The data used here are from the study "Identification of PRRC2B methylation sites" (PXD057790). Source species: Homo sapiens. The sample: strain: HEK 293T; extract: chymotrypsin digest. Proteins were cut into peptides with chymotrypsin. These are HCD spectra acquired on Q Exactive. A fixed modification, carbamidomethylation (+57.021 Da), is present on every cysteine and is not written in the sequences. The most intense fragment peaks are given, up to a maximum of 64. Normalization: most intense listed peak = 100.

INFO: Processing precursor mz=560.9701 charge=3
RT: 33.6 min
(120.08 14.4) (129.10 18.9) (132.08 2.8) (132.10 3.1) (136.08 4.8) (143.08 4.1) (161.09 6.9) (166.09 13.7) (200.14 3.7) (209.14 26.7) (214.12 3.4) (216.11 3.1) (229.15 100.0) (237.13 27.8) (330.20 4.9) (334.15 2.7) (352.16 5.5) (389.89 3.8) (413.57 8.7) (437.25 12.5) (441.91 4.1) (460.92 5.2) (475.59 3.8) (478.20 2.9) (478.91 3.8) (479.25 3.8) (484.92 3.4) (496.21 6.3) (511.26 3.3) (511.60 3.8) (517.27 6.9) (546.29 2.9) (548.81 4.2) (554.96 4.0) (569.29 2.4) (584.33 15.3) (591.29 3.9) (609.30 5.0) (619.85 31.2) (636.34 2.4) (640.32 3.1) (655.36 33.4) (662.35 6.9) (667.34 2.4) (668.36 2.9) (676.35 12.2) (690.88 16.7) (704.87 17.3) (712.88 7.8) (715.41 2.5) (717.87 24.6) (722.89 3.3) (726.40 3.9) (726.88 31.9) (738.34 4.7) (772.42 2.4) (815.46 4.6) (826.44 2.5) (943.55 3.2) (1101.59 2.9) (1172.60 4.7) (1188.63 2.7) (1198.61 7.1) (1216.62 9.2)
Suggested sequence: HVDGSLEKDRTLTPL
Estimated probability: 99%
Other candidates: none
Mass error: +2.5 ppm
Matched intensity: 47%
Cleavages seen: 11 of 14
Organism: Homo sapiens
Measured neutral mass: 1679.888 Da
Order taken from the database: G4-S5, D9-R10, T11-L12
Fragment ions: y_1 (132.10); a_2 (209.14); y_2 (229.15); b_2 (237.13); y_3 (330.20); b_3-H2O (334.15); b_3 (352.16); b_5-H2O (478.20); b_5 (496.21); parent-H2O+++ (554.96); b_10++ (569.29); b_6-H2O (591.29); b_6 (609.30); b_12-H2O++ (667.34); b_12++ (676.35); b_13-H2O++ (717.87); y_13++ (722.89); b_13++ (726.88); b_7 (738.34); y_14++ (772.42); y_7 (815.46); y_8 (943.55)